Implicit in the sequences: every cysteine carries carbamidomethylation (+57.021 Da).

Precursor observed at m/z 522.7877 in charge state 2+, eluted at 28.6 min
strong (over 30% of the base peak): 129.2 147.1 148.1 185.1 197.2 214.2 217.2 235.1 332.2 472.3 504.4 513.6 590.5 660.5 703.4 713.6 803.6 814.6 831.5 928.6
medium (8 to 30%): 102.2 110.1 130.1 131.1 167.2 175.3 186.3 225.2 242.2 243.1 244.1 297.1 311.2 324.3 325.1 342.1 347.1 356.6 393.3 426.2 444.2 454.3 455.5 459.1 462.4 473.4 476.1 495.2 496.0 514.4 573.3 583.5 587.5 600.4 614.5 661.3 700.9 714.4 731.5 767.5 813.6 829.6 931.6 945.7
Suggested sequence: VNQIQDTVK, probability 0.99
Modified residues: none
Formula: C44H77N13O16
Monoisotopic mass: 1043.5611 Da
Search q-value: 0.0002
Protein: Potassium channel, beta subunit, putative (DR_2317, Q9RS10)
Residues whose order the peaks leave open: D6-V8
Identified fragments: {"y1-H2O": 129.2, "y1": 147.1, "b2-NH3": 197.2, "b2": 214.2, "b3-H2O": 324.3, "b3": 342.1, "y4-H2O": 444.2, "y4": 462.4, "precursor-H2O²⁺": 513.6, "y5-NH3": 573.3, "b5": 583.5, "y5": 590.5, "y6": 703.4, "y7": 831.5, "y8": 945.7}

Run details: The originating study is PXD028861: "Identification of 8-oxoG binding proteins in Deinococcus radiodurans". The sample was sourced from Deinococcus radiodurans R1 = ATCC 13939 = DSM 20539. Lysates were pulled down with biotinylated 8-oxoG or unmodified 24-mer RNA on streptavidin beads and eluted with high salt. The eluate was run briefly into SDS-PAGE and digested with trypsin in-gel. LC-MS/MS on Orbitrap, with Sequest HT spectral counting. Recorded for this sample: strain: R1 (ATCC 13939); material: whole-cell lysate; genotype: wild type; treatment: 8-oxoG-modified RNA bait; medium: TGY; time: harvested at OD600 0.8; extract: RNA affinity pull-down eluate. Enzymatic digestion was performed using trypsin. How were the ions fragmented? By HCD. Fragments were measured at unit resolution, so match them within 0.5 m/z.